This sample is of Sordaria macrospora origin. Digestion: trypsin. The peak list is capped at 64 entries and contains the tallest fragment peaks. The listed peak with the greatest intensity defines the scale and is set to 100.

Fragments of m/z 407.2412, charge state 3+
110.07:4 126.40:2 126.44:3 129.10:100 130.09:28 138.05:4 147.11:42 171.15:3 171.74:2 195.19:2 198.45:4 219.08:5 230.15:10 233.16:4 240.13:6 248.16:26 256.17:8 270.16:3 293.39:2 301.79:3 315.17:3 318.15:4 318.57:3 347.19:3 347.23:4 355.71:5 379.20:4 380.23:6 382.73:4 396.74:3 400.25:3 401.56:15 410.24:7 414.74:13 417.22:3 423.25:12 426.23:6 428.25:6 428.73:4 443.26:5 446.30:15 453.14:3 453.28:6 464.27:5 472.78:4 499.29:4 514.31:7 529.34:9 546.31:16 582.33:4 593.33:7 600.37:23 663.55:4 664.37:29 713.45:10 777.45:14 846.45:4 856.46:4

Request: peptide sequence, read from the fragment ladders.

The precursor appears at m/z 407.2412 with charge 3+; its neutral mass is 1218.702 Da.

For the y series, read from the C-terminus and start from water plus a proton (19.018):
y1 147.11: +128.09 = K
y2 248.16: +101.05 = T
y3 347.23: +99.07 = V
y4 446.30: +99.07 = V
y5 593.33: +147.03 = M(+15.99)
y6 664.37: +71.04 = A
y7 777.45: +113.08 = L/I
Intact peptide (MH+) less the final y ion: 442.26 = a gap (residues unknown)

b ladder as read from the N-terminus, with a proton (1.007) as the base:
b? 315.17: +314.16 = possibly K + W (order not shown)
b? 443.26: +128.09 = K

Sequence with mass gaps: <gap 314.16>KLAM[+15.9949]VVTK. Mass does not tell L from I, so L stands for either.

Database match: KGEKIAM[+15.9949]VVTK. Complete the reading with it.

Gap 314.16 -> KGE (314.159)
Calculated mass 1218.701 Da; observed 1218.702 Da.

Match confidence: confident
Interpreted peaks: y1-H2O+ 129.10 | y1-NH3+ 130.09 | y1+ 147.11 | internal AM[+15.9949] 219.08 | y2-H2O+ 230.15 | y2+ 248.16 | b5-NH3++ 270.16 | b3+ 315.17 | internal AM[+15.9949]V 318.15 | y3+ 347.23 | b7-NH3++ 379.20 | y7-H2O++ 380.23 | precursor-NH3+++ 401.56 | internal AM[+15.9949]VV 417.22 | b4-NH3+ 426.23 | b8-H2O++ 428.25 | b8-NH3++ 428.73 | b4+ 443.26 | y4+ 446.30 | y8++ 453.28 | y10-CH4SO++ 514.31 | y5-CH4SO+ 529.34 | y10++ 546.31 | y5+ 593.33 | y6-CH4SO+ 600.37 | y6+ 664.37 | y7-CH4SO+ 713.45 | y7+ 777.45 | b8-NH3+ 856.46